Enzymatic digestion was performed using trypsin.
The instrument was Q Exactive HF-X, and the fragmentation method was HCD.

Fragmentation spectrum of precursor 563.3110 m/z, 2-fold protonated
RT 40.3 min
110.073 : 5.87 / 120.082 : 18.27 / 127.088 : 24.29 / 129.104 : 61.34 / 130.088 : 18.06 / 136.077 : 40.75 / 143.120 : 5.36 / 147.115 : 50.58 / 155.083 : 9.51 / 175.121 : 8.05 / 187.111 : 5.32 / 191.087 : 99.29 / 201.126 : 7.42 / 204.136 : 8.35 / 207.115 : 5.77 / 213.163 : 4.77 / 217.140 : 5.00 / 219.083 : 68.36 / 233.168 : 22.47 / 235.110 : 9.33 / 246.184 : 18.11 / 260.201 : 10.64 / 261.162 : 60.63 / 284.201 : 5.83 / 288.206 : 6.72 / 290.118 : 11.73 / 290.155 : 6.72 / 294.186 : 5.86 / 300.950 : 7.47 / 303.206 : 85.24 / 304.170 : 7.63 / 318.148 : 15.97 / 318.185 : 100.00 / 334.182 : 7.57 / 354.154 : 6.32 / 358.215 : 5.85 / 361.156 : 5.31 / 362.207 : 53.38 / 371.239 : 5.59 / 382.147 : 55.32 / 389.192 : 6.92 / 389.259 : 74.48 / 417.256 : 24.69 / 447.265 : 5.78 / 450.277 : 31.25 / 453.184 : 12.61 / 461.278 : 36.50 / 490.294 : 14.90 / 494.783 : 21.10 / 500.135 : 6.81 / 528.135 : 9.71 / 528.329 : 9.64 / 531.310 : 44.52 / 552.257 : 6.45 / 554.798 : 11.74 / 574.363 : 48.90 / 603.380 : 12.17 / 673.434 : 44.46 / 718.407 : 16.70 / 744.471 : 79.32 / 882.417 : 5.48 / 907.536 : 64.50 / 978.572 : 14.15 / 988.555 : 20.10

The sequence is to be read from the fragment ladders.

The precursor, m/z 563.3110 with charge state 2+, has neutral mass 1124.607 Da.

y series, read from the C-terminus, starting from water plus a proton (19.018):
y1 147.115: +128.097 = K
y2 204.136: +57.021 = G
y3 261.162: +57.026 = G
y4 362.207: +101.045 = T
y5 461.278: +99.071 = V
y6 574.363: +113.085 = L/I
y7 673.434: +99.071 = V
y8 744.471: +71.037 = A
y9 907.536: +163.065 = Y
y10 978.572: +71.036 = A
Interval from the last y ion to the full peptide (MH+): 147.04 = M(+15.99)

b ladder, read from the N-terminal end, beginning with a proton (1.007):
b2 219.083: +218.076 = perhaps A + M(+15.99), or M + S (order unknown)
b3 382.147: +163.064 = Y
b4 453.184: +71.037 = A
b5 552.257: +99.073 = V

matched_peptide = M[Oxidation]AYAVIVTGGK; calculated_mass = 1124.590 Da. The ladders do not distinguish L from I.

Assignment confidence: very strong, 99%
Ion assignments:
129.104 y1-H2O
130.088 y1-NH3
136.077 Imm-Y
147.115 y1
155.083 b2-CH4SO
187.111 y2-NH3
191.087 a2
201.126 int(VT)
204.136 y2
207.115 int(AY-CO)
213.163 int(VI)
219.083 b2
235.110 int(AY)
261.162 y3
284.201 int(AVI)
318.148 b3-CH4SO
334.182 int(YAV)
354.154 a3
362.207 y4
382.147 b3
447.265 int(YAVI)
453.184 b4
461.278 y5
531.310 p-CH4SO²⁺
552.257 b5
554.798 p-NH3²⁺
574.363 y6
673.434 y7
744.471 y8
907.536 y9
978.572 y10